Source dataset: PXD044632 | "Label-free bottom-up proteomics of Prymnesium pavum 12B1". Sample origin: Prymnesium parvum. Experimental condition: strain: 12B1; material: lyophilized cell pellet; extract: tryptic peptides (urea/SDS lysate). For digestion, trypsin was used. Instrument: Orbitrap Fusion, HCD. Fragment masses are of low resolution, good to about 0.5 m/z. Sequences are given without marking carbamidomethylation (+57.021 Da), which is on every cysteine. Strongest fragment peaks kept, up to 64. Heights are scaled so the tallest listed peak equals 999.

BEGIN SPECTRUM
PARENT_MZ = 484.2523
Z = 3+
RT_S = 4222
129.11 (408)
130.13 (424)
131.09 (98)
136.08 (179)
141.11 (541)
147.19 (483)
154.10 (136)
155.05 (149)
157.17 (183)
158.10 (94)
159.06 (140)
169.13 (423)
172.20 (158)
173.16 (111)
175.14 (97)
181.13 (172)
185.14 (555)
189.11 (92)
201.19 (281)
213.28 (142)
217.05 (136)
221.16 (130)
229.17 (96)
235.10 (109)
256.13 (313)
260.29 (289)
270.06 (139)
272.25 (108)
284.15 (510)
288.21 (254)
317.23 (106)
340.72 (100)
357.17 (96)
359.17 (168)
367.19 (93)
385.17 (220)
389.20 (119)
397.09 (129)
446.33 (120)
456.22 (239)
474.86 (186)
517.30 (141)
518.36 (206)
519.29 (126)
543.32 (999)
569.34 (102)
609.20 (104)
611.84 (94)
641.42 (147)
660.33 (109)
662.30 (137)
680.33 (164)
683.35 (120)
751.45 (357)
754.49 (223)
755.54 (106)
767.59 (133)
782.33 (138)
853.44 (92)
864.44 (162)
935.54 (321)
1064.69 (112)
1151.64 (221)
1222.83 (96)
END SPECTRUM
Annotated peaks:
| m/z | ion |
|---|---|
| 129.11 | y1-H2O |
| 130.13 | y1-NH3 |
| 147.19 | y1 |
| 159.06 | imm. W |
| 201.19 | a2 |
| 229.17 | b2 |
| 260.29 | y2 |
| 272.25 | a3 or y4^2+ |
| 340.72 | y5^2+ |
| 359.17 | a4 |
| 446.33 | y3 |
| 543.32 | y4 |
| 611.84 | y11^2+ |
| 660.33 | y12^2+ |
| 680.33 | y5 |
| 751.45 | y6 |
| 864.44 | y7 |
| 935.54 | y8 |
| 1064.69 | y9 |
| 1151.64 | y10 |
Sequences that fit:
1. MPASEAIAHPWIK [0.99]
PTMs: none | Molecular formula: C67H103N17O17S | Calculated mass: 1449.7439 Da | Error: -6.0 ppm | Explained intensity: 40% | Backbone bonds with an ion: 12 of 12 | Order taken from the database: none